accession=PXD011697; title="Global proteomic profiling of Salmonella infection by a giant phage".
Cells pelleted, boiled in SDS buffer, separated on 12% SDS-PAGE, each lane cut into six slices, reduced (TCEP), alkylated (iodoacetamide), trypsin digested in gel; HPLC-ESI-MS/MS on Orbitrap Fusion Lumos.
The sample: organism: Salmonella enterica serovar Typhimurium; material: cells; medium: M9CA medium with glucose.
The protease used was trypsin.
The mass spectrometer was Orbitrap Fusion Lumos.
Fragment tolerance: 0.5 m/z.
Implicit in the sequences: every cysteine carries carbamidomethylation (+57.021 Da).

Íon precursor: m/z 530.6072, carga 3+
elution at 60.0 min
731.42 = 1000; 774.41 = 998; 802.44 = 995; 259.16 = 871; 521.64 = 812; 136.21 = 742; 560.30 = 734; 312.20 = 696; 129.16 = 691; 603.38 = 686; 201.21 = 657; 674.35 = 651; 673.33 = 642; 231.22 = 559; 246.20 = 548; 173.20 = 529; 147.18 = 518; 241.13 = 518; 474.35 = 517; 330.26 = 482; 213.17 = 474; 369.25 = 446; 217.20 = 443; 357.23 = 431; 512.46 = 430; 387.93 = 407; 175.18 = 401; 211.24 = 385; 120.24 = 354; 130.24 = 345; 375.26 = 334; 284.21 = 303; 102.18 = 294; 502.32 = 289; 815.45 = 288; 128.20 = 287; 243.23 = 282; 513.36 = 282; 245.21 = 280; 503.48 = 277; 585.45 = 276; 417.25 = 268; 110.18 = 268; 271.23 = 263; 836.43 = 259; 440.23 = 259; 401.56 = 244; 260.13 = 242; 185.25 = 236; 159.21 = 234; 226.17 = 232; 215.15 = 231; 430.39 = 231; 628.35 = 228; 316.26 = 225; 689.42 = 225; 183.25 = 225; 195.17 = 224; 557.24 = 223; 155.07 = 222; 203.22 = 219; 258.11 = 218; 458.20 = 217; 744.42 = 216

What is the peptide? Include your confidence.
VMNAPQLYIGQEAR (confidence 99%)

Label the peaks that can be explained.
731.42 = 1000 unknown; 774.41 = 998 unknown; 802.44 = 995 unknown; 259.16 = 871 unknown; 521.64 = 812 unknown; 136.21 = 742 immonium Y; 560.30 = 734 y5; 312.20 = 696 unknown; 129.16 = 691 unknown; 603.38 = 686 unknown; 201.21 = 657 unknown; 674.35 = 651 unknown; 673.33 = 642 y6; 231.22 = 559 b2; 246.20 = 548 y2; 173.20 = 529 unknown; 147.18 = 518 unknown; 241.13 = 518 unknown; 474.35 = 517 unknown; 330.26 = 482 unknown; 213.17 = 474 unknown; 369.25 = 446 unknown; 217.20 = 443 unknown; 357.23 = 431 unknown; 512.46 = 430 unknown; 387.93 = 407 unknown; 175.18 = 401 y1; 211.24 = 385 unknown; 120.24 = 354 unknown; 130.24 = 345 unknown; 375.26 = 334 y3; 284.21 = 303 unknown; 102.18 = 294 unknown; 502.32 = 289 unknown; 815.45 = 288 unknown; 128.20 = 287 unknown; 243.23 = 282 unknown; 513.36 = 282 unknown; 245.21 = 280 unknown; 503.48 = 277 unknown; 585.45 = 276 unknown; 417.25 = 268 unknown; 110.18 = 268 unknown; 271.23 = 263 unknown; 836.43 = 259 y7; 440.23 = 259 unknown; 401.56 = 244 unknown; 260.13 = 242 unknown; 185.25 = 236 unknown; 159.21 = 234 unknown; 226.17 = 232 unknown; 215.15 = 231 unknown; 430.39 = 231 unknown; 628.35 = 228 unknown; 316.26 = 225 unknown; 689.42 = 225 unknown; 183.25 = 225 unknown; 195.17 = 224 unknown; 557.24 = 223 unknown; 155.07 = 222 unknown; 203.22 = 219 a2; 258.11 = 218 unknown; 458.20 = 217 unknown; 744.42 = 216 unknown

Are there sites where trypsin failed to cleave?
Missed cleavages: none.